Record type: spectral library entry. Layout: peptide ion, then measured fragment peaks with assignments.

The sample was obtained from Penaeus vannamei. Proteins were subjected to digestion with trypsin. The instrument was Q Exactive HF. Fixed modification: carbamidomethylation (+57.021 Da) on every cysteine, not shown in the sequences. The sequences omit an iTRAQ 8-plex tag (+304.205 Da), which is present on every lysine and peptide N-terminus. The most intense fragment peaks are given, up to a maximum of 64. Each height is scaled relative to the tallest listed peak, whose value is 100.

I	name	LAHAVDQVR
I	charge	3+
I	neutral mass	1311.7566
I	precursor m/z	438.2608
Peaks
(110.071 94) <immonium H>
(130.065 4)
(136.075 6)
(139.087 3)
(141.093 11)
(143.098 4)
(145.099 5)
(147.109 11)
(153.107 11)
(156.076 100)
(157.096 4)
(158.080 5)
(159.091 3)
(159.103 7)
(160.087 7)
(163.098 3)
(163.110 3)
(169.133 5)
(170.117 3)
(172.124 4)
(174.131 6)
(175.119 10) <y1>
(181.109 3)
(197.127 5)
(201.182 6)
(203.183 9)
(209.103 5)
(219.189 6)
(221.194 8)
(227.112 11)
(253.078 5)
(278.674 4)
(284.134 11)
(299.701 4)
(302.169 3)
(305.207 11)
(313.698 11) <b3 2+>
(323.218 3)
(362.226 3)
(364.117 4)
(383.202 5)
(390.264 8)
(402.245 6) <y3>
(412.722 3) <y7 2+>
(416.231 3)
(418.293 14) <b1>
(427.186 3)
(428.240 3)
(451.313 10)
(463.290 7)
(489.330 20) <b2>
(491.283 17)
(517.272 5) <y4>
(548.370 3)
(556.342 12)
(569.280 4)
(574.352 10)
(590.352 7)
(616.340 9) <y5>
(647.374 18)
(687.377 14) <y6>
(690.416 7)
(709.365 3)
(718.409 11)
Confidence: firm, 99%